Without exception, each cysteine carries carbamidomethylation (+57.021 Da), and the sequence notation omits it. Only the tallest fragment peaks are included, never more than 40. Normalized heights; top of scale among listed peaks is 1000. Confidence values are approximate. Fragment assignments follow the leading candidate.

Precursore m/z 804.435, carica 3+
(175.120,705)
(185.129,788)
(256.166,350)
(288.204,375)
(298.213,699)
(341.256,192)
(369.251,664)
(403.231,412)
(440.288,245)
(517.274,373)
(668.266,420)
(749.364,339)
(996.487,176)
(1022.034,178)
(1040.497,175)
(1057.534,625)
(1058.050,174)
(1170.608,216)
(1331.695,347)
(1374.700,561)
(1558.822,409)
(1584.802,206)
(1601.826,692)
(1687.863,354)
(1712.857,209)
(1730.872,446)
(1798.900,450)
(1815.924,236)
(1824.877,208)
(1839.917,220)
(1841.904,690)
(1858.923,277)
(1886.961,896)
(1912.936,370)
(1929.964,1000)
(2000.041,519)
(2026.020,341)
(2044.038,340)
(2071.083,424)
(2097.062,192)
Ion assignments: 175.120 y1, 749.364 y6, 1057.534 y8, 1170.608 y9, 1374.700 y11, 1601.826 y14, 1730.872 y15, 1858.923 y16, 1929.964 y17, 1022.034 y18++, 185.129 b2, 298.213 b3, 369.251 b4, 1040.497 y8-NH3, 1584.802 y14-NH3, 1712.857 y15-H2O, 1841.904 y16-NH3, 1912.936 y17-NH3, 2026.020 y18-NH3, 2097.062 y19-NH3, 341.256 a4, 256.166 AIA internal
Putative peptide: LAIALAQEGGIGFIHK[+43.0058]NMSIER - 90%
PTMs: carbamylation on K16
Formula: C106H175N31O31S
Calculated mass: 2410.2791 Da
Intensity explained: 60%
Bonds covered: 12 of 21
Protein match: Inosine-5'-monophosphate dehydrogenase (guaB, A0A330EP11)
Residues: 57-78
Species: Enterobacter cloacae
Observed mass: 2410.283 Da
Order not fixed by the main ion series: L1-A2, G9-I11, G12-F13, H15-K16, N17-E21

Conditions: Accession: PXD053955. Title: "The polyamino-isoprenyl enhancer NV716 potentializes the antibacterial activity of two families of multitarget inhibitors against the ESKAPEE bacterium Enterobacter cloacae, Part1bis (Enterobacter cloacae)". The sample originates from Enterobacter cloacae. Recorded for this sample: strain: ATCC 23355; material: cell lysate; extract: streptavidin enrichment of click-labelled proteins. The digest was prepared with trypsin. For these measurements the instrument was Q Exactive Plus. Note that fragments of known charge are reported as if singly charged.